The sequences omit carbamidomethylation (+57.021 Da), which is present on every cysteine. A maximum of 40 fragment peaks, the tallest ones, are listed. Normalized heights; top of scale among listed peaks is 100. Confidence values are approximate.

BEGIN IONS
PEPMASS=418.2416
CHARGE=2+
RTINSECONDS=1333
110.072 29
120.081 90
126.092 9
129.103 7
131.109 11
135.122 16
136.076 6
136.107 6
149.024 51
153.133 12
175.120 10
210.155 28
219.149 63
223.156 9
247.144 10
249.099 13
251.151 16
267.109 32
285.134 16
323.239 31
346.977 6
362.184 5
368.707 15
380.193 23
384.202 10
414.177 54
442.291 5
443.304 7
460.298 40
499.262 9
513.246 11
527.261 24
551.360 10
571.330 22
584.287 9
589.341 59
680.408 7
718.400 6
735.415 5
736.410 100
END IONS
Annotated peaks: 736.410 (y6), 120.081 (immonium F), 219.149 (a2), 589.341 (y5), 414.177 (internal FEH), 460.298 (y4), 267.109 (internal EH), 323.239 (y3), 110.072 (immonium H), 210.155 (y2), 527.261 (internal FEHI), 380.193 (internal EHI), 571.330 (y5-H2O), 135.122 (y1-H2O), 251.151 (internal HI), 368.707 (y6++), 249.099 (internal EH-H2O), 153.133 (y1), 513.246 (b4), 247.144 (b2), 223.156 (internal HI-CO), 136.107 (y1-NH3), 718.400 (y6-H2O), 442.291 (y4-H2O), 362.184 (internal EHI-H2O)
Proposed sequence: VFEHIGK[+6.0201] (confidence 99%)
Precursor error: -1.0 ppm; Bond coverage: 6 of 6; Precursor neutral mass: 834.469 Da

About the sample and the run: The sample under study is from Mus musculus. The sample: material: liver; genotype: Acsf3 knockdown (sh-Acsf3); time: 21 hour; extract: anti-malonyl-lysine antibody enrichment; spike-in: heavy SILAC liver reference mix. The digest was prepared with trypsin. The measurements used Orbitrap Exploris 480 as the mass spectrometer and HCD for fragmentation.